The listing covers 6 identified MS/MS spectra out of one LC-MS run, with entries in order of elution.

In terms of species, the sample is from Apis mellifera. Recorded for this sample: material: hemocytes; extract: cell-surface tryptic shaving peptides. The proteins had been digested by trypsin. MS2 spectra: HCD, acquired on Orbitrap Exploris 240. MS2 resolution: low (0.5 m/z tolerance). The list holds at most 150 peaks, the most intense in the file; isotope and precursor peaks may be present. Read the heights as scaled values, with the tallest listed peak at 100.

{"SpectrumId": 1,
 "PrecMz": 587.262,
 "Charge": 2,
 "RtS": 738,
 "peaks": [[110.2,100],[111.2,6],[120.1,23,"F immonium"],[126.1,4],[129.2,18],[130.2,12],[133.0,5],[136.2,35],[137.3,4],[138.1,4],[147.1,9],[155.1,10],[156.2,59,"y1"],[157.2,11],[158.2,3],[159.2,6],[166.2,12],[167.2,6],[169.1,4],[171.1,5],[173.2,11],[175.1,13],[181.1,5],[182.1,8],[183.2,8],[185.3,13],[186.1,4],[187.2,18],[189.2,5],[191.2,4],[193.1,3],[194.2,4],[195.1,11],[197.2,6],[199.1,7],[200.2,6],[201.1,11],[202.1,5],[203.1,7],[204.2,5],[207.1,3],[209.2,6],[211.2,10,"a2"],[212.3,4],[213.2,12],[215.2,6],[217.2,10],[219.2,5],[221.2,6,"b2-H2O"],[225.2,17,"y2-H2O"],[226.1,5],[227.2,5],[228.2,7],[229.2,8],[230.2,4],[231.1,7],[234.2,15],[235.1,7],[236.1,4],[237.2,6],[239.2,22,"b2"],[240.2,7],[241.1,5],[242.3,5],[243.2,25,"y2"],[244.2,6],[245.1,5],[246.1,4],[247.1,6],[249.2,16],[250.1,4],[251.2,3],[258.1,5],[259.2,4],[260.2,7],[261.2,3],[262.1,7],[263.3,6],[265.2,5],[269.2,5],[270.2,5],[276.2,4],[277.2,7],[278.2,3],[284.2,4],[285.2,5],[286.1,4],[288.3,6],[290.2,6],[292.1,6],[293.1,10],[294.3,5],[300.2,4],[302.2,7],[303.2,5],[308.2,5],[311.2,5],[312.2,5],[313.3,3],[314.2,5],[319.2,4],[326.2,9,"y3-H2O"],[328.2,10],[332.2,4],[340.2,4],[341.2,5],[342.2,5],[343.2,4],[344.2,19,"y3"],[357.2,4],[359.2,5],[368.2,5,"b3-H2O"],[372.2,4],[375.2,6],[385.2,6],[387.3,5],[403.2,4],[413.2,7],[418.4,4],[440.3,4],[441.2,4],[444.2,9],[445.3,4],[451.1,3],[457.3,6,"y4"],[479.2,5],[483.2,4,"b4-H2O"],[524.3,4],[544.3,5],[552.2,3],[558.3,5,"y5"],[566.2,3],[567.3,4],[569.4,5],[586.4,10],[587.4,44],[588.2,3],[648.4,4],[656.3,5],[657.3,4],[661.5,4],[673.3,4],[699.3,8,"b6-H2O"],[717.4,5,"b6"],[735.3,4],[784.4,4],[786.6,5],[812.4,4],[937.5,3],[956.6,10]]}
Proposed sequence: HTFDDTLTSH
How sure: very high, 99%
PTMs: none; Share of listed intensity explained: 19%; Organism: Apis mellifera; Termini: one end was not made by the enzyme; Order not shown by the fragments: H1-T2, F3-D5

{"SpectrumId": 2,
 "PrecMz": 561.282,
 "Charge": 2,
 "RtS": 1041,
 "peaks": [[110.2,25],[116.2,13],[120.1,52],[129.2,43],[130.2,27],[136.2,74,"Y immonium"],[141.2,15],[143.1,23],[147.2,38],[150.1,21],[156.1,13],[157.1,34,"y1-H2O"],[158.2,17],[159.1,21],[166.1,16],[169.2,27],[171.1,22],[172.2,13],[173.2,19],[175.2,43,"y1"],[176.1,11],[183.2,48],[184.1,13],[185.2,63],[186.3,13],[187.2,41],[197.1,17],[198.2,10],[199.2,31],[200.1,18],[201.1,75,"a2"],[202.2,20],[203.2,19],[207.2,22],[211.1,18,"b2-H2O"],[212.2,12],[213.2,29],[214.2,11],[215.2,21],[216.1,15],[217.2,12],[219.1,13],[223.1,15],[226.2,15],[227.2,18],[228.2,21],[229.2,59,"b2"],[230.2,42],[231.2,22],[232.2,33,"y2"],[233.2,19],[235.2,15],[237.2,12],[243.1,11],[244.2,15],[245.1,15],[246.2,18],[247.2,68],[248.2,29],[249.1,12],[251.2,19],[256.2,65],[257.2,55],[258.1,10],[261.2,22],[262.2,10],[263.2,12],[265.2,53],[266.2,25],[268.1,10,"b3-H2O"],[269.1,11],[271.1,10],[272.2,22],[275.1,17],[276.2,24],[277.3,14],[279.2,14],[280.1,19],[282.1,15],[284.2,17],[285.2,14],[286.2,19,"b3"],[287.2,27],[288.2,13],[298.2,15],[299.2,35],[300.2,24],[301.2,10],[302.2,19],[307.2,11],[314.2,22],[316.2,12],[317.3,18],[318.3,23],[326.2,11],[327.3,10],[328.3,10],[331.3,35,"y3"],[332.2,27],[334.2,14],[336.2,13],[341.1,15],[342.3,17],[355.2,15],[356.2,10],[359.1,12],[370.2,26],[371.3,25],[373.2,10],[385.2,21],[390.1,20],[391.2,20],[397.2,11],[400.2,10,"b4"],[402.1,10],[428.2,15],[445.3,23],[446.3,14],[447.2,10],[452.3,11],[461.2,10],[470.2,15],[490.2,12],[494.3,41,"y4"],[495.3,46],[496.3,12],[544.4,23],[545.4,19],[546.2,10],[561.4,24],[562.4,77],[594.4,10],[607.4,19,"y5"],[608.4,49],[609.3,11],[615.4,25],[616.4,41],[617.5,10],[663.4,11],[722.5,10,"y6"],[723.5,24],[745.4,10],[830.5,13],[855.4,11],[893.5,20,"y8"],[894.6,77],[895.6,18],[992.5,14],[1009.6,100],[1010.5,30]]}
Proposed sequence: IDGNDLYVGR
How sure: high, 90%
PTMs: none; Share of listed intensity explained: 15%; Organism: Apis mellifera; Termini: one end was not made by the enzyme; Order not shown by the fragments: I1-D2

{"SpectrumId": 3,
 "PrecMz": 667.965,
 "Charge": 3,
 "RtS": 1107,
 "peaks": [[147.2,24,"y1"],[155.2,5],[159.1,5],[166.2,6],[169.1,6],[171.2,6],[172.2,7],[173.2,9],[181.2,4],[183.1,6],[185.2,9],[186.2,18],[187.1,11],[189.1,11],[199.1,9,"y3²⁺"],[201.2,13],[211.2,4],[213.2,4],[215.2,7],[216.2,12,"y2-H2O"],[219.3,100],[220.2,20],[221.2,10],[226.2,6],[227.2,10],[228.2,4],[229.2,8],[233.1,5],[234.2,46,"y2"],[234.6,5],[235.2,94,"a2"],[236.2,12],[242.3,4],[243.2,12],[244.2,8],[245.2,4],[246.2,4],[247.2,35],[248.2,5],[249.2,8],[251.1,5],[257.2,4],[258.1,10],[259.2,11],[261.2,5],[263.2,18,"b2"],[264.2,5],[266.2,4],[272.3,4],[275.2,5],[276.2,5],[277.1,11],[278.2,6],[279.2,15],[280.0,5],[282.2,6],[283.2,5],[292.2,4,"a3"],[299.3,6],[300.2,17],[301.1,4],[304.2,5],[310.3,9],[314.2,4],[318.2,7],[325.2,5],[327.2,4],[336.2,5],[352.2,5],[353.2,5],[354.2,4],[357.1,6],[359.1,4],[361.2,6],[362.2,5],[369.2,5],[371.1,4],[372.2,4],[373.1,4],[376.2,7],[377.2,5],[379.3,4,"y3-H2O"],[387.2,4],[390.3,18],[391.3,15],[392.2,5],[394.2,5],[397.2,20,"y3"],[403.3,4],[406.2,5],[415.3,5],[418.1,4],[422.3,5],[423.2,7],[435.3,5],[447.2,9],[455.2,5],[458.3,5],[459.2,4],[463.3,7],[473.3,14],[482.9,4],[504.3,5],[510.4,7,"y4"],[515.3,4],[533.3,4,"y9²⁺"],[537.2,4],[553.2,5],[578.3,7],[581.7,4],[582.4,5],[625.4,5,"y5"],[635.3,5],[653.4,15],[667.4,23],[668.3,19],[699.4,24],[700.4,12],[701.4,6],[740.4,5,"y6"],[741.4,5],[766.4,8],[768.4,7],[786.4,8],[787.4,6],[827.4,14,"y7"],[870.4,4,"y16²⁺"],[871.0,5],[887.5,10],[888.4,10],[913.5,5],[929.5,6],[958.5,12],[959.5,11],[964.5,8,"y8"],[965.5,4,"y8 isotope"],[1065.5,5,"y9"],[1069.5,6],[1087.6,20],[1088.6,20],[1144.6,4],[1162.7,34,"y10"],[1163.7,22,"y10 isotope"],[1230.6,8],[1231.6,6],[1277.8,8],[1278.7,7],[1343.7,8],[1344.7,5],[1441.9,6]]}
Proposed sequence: VYGGGQYDPTHSDDIYSK
How sure: very high, 99%
PTMs: none; Share of listed intensity explained: 24%; Termini: one end was not made by the enzyme; Order not shown by the fragments: V1-Y2, G3-D8

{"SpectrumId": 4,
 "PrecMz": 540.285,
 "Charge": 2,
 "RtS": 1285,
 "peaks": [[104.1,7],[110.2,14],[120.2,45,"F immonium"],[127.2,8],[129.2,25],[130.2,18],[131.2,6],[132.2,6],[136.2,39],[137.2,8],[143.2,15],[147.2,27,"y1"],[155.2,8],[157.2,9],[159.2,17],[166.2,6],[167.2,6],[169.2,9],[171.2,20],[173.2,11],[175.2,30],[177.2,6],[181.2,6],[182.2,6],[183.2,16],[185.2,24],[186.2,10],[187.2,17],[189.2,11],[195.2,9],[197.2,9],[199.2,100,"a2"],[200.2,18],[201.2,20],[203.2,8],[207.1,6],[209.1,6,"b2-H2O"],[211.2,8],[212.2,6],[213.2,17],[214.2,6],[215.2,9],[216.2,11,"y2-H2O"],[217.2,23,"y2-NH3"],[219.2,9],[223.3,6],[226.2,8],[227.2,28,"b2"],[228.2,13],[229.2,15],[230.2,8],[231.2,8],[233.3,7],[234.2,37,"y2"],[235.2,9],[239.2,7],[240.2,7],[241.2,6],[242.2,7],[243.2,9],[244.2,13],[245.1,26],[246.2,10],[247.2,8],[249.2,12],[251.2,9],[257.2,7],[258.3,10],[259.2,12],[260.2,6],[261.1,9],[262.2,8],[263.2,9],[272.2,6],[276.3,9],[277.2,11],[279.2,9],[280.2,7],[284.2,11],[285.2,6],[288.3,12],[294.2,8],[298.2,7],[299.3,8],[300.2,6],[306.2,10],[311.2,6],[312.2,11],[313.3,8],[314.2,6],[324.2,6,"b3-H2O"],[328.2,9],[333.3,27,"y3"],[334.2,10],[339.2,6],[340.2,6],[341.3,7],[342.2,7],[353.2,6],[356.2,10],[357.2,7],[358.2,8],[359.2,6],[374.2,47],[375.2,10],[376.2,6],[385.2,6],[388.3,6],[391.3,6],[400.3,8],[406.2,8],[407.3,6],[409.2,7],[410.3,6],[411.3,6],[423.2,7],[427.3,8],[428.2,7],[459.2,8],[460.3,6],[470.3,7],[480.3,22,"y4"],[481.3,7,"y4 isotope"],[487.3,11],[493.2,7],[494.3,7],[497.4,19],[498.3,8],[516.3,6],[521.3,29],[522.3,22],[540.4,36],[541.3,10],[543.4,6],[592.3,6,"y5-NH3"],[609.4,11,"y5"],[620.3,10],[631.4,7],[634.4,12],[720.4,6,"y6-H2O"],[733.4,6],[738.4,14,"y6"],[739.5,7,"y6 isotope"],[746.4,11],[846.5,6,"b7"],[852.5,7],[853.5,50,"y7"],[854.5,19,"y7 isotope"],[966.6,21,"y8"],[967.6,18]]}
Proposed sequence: ILDEEFVSK
How sure: very high, 99%
PTMs: none; Share of listed intensity explained: 26%; Organism: Apis mellifera; Termini: one end was not made by the enzyme; Order not shown by the fragments: none

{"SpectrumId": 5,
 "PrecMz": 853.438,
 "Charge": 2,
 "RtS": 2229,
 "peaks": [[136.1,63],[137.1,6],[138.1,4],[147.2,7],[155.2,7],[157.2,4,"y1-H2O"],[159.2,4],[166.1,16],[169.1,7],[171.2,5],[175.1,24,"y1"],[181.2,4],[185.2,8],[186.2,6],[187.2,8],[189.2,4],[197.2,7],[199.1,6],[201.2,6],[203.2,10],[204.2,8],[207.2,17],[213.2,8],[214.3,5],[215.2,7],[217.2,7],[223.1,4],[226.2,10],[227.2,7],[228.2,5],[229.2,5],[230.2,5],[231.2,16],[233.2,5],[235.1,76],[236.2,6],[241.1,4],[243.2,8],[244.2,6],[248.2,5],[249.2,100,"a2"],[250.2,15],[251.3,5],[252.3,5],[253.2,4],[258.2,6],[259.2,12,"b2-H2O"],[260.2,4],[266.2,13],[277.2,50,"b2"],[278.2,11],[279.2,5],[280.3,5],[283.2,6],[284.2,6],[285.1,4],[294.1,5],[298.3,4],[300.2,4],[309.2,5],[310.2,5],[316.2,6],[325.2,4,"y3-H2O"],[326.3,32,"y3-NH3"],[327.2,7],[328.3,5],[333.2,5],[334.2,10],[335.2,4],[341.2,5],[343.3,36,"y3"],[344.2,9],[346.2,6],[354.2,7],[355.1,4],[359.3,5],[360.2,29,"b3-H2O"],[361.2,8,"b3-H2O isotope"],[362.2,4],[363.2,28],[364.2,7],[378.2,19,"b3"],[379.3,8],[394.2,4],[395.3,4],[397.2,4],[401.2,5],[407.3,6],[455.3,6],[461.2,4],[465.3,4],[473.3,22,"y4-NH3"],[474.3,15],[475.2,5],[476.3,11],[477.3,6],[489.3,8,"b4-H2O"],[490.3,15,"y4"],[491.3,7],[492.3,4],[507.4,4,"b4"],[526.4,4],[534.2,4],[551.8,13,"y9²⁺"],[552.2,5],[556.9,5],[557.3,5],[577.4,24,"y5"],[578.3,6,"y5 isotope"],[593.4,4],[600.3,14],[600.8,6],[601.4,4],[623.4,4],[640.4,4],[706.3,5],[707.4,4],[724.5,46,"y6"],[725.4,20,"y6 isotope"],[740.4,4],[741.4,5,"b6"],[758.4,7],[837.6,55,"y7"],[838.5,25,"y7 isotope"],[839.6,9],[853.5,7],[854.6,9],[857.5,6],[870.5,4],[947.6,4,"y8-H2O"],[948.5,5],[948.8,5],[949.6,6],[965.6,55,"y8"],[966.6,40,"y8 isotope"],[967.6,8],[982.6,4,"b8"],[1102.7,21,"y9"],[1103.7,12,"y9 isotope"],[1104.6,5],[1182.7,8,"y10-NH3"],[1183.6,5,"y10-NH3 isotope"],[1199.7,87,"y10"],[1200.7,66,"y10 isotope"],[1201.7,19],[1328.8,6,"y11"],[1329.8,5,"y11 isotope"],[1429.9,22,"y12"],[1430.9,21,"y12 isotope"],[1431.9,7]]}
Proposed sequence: YITEPHQIFSFPAR
How sure: very high, 99%
PTMs: none; Share of listed intensity explained: 51%; Organism: Apis mellifera; Termini: one end was not made by the enzyme; Order not shown by the fragments: Y1-I2, P12-A13

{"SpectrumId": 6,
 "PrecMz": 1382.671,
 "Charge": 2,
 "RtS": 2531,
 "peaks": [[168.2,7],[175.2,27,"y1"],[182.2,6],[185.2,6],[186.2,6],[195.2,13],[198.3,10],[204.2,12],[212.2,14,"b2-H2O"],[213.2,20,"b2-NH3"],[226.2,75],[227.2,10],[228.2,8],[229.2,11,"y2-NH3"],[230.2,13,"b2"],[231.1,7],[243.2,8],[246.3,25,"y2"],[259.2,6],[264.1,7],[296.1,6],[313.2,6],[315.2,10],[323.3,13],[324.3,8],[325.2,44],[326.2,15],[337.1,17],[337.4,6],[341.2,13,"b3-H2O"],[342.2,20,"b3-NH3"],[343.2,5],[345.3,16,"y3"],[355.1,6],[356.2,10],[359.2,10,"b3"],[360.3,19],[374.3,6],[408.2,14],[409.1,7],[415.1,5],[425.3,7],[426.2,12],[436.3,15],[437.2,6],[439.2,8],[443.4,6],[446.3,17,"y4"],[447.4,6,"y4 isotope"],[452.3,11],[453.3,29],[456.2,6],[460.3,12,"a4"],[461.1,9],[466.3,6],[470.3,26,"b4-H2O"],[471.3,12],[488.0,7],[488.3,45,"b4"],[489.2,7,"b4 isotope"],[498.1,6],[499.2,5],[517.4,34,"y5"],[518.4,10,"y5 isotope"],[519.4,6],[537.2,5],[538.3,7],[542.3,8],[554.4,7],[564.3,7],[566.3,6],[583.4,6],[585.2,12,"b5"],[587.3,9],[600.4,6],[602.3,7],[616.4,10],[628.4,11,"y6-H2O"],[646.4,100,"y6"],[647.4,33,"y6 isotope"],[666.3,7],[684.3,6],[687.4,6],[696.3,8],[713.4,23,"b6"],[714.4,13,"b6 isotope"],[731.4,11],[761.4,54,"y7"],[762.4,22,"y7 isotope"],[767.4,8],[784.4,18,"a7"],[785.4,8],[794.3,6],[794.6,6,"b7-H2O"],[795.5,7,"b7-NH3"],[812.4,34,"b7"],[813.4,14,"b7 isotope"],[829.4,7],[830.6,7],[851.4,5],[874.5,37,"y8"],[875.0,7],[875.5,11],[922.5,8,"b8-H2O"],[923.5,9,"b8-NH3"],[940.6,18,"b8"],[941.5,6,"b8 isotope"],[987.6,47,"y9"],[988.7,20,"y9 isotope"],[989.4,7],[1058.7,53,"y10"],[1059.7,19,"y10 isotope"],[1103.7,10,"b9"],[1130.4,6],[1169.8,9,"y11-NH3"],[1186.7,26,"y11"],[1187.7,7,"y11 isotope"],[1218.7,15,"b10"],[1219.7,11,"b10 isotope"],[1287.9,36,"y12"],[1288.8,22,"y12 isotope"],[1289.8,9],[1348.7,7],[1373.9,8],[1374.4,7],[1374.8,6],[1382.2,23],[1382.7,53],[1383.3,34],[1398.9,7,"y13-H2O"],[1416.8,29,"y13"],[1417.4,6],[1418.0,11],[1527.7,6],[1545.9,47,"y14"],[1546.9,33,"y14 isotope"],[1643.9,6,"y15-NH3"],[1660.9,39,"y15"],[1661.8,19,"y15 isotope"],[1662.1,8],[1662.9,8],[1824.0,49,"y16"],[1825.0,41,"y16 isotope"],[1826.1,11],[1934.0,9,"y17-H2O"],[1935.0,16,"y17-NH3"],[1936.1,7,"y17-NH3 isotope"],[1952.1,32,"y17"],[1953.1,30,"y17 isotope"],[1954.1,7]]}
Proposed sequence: KTEEPQVQYDEETQALIDEATVAR with an M+1 precursor
How sure: very high, 99%
PTMs: none; Share of listed intensity explained: 60%; Organism: Apis mellifera; Order not shown by the fragments: K1-T2